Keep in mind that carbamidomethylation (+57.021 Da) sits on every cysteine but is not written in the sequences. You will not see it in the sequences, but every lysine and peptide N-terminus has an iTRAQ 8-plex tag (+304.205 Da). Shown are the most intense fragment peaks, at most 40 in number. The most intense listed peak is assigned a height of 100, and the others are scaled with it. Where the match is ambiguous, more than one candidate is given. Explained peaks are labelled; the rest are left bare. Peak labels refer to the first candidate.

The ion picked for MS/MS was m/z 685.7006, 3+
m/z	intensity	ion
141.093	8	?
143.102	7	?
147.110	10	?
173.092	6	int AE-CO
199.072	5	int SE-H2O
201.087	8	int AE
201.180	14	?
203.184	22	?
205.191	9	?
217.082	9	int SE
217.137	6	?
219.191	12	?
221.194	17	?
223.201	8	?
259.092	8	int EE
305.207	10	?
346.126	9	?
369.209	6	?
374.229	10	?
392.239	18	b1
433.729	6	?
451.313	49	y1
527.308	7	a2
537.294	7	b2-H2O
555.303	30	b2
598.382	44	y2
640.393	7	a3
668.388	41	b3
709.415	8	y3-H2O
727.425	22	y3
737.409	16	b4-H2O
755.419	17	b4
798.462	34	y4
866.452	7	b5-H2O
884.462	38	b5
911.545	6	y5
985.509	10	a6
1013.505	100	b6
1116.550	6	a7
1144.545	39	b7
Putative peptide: SYLSEEMIAEFK, probability 0.99
Calculated mass: 2054.0856 Da
Explained intensity: 78%
Backbone bonds with an ion: 11 of 11
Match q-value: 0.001
Order taken from the database: none

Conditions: The sample was taken from Sus scrofa domesticus. The sample: run type: fraction series; strain: Duroc x Landrace x Large White crossbred; material: longissimus dorsi skeletal muscle; multiplexed diets: control (1.31% lysine), lysine deficiency (0.83% lysine), lysine rescue, pooled reference; fraction: 12. Protease for the digest: trypsin. Spectra were recorded on Orbitrap Fusion using HCD fragmentation.